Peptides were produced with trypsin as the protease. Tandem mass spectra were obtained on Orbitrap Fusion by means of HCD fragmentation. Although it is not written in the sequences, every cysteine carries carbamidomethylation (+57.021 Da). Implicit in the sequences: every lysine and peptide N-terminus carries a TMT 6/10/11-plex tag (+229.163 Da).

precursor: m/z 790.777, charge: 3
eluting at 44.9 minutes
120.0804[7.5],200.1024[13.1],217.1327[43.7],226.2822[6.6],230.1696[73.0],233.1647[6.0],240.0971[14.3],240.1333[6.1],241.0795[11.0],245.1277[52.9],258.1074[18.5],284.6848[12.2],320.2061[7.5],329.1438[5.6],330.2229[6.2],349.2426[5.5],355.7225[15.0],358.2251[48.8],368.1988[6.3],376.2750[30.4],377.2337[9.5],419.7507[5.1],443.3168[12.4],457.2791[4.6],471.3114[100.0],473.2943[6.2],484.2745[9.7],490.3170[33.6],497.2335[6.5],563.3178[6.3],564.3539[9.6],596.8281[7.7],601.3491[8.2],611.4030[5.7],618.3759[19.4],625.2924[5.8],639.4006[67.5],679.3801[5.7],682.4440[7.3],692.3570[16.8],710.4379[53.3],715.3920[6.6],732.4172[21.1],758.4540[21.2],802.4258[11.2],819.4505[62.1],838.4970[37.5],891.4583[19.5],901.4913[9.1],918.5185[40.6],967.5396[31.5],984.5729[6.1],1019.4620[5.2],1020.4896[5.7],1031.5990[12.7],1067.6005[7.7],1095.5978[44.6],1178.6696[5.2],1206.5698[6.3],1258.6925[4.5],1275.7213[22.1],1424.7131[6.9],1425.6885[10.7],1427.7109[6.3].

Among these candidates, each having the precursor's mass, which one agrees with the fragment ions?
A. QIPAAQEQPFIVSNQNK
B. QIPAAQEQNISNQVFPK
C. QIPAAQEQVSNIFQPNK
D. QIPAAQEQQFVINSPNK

QIPAAQEQPFIVSNQNK, labeled A. Count the b and y ions that match: 16 for A, 9 for B, 10 for C and 10 for D.

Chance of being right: 99%
Identified fragments: 120.0804 is F immonium, 200.1024 is AQ internal, 217.1327 is PF-CO internal, 230.1696 is tag ion, 240.0971 is QE-H2O internal, 240.1333 is PAA internal, 245.1277 is PF internal, 258.1074 is QE internal, 329.1438 is AQE internal, 358.2251 is b1, 376.2750 is y1, 443.3168 is a2, 457.2791 is PFIV internal, 471.3114 is b2, 473.2943 is y2-NH3, 490.3170 is y2, 497.2335 is PAAQE internal, 601.3491 is y3-NH3, 611.4030 is a4, 618.3759 is y3, 625.2924 is PAAQEQ internal, 639.4006 is b4, 682.4440 is a5, 710.4379 is b5, 715.3920 is y4-NH3, 732.4172 is y4, 802.4258 is y5-NH3, 819.4505 is y5, 838.4970 is b6, 901.4913 is y6-NH3, 918.5185 is y6, 967.5396 is b7, 1031.5990 is y7, 1067.6005 is a8, 1095.5978 is b8, 1178.6696 is y8, 1258.6925 is y9-NH3, 1275.7213 is y9